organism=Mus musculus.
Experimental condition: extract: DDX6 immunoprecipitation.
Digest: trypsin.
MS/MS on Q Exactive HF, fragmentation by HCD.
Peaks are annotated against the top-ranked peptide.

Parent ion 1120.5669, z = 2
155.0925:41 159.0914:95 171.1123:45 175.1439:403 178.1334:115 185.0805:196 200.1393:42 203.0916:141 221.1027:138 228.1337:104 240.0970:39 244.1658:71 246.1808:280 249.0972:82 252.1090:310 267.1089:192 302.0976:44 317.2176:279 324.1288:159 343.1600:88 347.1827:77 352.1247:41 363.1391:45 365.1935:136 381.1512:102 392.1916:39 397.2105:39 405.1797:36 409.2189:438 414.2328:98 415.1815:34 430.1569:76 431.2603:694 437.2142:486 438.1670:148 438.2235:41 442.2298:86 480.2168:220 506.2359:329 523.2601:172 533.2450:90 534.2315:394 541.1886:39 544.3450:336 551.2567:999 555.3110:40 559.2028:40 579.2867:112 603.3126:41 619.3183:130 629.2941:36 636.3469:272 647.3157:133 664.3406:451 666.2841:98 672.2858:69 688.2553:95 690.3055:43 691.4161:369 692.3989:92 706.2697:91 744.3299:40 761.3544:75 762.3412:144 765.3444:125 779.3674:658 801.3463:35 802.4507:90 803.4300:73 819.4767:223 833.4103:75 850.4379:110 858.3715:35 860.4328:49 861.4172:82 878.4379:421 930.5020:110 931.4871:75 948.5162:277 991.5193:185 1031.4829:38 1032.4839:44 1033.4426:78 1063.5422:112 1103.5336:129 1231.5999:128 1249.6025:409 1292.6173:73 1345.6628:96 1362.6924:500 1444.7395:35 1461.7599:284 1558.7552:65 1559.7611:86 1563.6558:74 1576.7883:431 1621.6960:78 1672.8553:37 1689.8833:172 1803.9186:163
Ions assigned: 171.1123 b2 | 324.1288 int. GEH | 343.1600 int. NID | 363.1391 int. EHN-H2O | 365.1935 int. HNI | 381.1512 int. EHN | 405.1797 int. EQF | 409.2189 a4 | 437.2142 b4 | 480.2168 int. HNID | 523.2601 a5 | 533.2450 b5-H2O | 534.2315 b5-NH3 | 551.2567 b5 | 636.3469 a6 | 647.3157 b6-NH3 | 664.3406 b6 | 761.3544 b7-H2O | 762.3412 b7-NH3 | 779.3674 b7 | 1444.7395 y14-NH3 | 1461.7599 y14 | 1559.7611 y15-NH3 | 1576.7883 y15 | 1672.8553 y16-NH3 | 1689.8833 y16 | 1803.9186 y17
Likeliest peptide: LGEHNIDALEGGEQFIDAAKI
ID confidence: 35%
Measured neutral mass: 2239.119 Da